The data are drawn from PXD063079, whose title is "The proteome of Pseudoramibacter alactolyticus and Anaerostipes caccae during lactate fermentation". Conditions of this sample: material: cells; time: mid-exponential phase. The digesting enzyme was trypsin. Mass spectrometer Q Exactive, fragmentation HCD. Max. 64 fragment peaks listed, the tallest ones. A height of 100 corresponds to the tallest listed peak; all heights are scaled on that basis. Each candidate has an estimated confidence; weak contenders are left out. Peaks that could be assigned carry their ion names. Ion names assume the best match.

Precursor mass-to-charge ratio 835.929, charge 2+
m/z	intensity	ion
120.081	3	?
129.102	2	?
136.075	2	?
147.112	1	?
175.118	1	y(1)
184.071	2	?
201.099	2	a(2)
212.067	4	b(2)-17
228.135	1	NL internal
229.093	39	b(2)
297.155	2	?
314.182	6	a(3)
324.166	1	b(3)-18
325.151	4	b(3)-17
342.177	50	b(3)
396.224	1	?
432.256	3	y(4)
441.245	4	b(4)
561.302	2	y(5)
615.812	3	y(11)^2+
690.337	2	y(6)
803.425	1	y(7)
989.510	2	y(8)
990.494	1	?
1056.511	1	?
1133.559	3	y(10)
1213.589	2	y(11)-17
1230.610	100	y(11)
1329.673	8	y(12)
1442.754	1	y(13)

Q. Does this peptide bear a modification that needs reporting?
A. No modification to report.

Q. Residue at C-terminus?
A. Arginine, written R.

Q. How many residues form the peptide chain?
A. It contains 15 residues.

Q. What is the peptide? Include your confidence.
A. NNLVPGSWLEEAVSR
Assignment confidence: secure